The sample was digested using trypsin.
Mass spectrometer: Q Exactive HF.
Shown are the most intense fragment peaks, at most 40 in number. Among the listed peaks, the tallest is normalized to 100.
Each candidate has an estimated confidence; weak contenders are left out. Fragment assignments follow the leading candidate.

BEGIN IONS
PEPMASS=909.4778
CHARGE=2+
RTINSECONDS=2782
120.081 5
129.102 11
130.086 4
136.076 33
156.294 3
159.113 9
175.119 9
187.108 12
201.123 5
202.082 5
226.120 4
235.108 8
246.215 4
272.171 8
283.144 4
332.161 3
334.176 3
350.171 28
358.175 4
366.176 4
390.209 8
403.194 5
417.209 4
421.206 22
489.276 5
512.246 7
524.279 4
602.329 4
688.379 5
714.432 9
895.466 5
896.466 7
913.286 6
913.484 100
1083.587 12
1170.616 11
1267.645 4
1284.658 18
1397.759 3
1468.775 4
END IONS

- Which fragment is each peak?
  * 136.076 = immonium Y
* 159.113 = a2
* 175.119 = y1
* 187.108 = b2
* 202.082 = internal-NS
* 226.120 = internal-PQ
* 235.108 = internal-YA
* 332.161 = b3-H2O
* 334.176 = internal-VYA
* 350.171 = b3
* 390.209 = y4
* 403.194 = b4-H2O
* 421.206 = b4
* 489.276 = y5
* 524.279 = internal-PQGAAV
* 688.379 = y8
* 895.466 = y10-H2O
* 896.466 = y10-NH3
* 913.484 = y10
* 1083.587 = y12
* 1170.616 = y13
* 1267.645 = y14-NH3
* 1284.658 = y14
* 1397.759 = y15
* 1468.775 = y16

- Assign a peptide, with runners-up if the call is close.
  SVYAINSGIPQGAAVSAGR 0.99

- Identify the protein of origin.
  Glucoamylase (AFUA_2G00690, Q4WIT7, Aspergillus fumigatus), residues 314 to 332.

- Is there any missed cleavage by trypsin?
  Zero missed sites.

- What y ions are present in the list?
  y1, y4, y5, y8, y10, y12, y13, y14, y15 and y16.